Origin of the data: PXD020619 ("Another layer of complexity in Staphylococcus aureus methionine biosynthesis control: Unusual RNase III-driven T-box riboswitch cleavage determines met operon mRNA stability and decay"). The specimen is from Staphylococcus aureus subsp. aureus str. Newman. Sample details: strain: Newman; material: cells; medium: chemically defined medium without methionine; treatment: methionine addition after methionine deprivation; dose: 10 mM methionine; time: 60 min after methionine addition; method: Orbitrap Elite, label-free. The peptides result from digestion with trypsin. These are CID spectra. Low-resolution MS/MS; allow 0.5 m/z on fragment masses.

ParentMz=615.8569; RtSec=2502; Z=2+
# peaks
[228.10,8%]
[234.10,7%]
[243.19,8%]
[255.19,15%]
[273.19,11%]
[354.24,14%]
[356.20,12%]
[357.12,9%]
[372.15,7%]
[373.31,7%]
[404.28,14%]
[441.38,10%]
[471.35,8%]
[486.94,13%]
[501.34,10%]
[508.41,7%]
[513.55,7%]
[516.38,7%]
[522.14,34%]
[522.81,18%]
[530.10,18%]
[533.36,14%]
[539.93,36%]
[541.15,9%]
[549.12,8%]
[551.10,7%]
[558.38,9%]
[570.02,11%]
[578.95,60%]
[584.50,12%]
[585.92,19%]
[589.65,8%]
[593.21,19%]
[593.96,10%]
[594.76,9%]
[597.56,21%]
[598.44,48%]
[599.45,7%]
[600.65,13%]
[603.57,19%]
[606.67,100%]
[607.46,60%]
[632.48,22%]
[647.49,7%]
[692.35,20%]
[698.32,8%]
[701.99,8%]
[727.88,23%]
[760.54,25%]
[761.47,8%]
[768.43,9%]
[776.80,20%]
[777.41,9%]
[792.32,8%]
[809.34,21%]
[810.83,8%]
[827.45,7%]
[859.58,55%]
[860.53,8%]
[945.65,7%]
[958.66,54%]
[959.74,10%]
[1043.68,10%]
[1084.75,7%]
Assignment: (+57.02)-NTVVKVEGISK
Assignment confidence: fair, 65%
Other candidates: none of these (speculative, 35%)
Observed mass: 1229.699 Da
Assignments: {"y2": 234.10, "b2-H2O": 255.19, "b2": 273.19, "b3-H2O": 354.24, "b3": 372.15, "y4": 404.28, "b4": 471.35, "y5-NH3": 516.38, "y5": 533.36, "b5": 599.45, "precursor-H2O(2+)": 606.67, "y6": 632.48, "y7": 760.54, "y7 iso1": 761.47, "b7": 827.45, "y8": 859.58, "y8 iso1": 860.53, "y9": 958.66, "y9 iso1": 959.74, "b10": 1084.75}